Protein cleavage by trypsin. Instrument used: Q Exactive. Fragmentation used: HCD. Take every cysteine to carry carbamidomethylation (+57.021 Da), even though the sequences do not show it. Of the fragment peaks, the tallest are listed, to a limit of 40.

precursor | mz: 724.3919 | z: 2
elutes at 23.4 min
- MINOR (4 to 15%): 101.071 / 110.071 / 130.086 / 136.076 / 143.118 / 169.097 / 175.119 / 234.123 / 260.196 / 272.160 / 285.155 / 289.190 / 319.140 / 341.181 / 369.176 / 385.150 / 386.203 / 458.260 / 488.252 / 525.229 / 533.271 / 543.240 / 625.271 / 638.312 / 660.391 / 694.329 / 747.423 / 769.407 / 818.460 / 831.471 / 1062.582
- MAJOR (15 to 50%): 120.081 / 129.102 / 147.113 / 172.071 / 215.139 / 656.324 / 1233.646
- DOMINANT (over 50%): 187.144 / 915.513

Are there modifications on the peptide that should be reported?
The answer is no.

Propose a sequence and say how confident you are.
TLGNFPASGTEIIK
How sure: secure, 99%

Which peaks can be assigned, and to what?
147.113 y1, 260.196 y2, 660.391 y6, 747.423 y7, 818.460 y8, 915.513 y9, 458.260 y9^2, 1062.582 y10, 1233.646 y12, 215.139 b2, 272.160 b3, 386.203 b4, 533.271 b5, 129.102 y1-18, 130.086 y1-17, 369.176 b4-17, 187.144 a2, 169.097 internal PA, 172.071 internal GN, 285.155 internal LGN, 319.140 internal GNF, 543.240 internal PASGTE, 120.081 imm F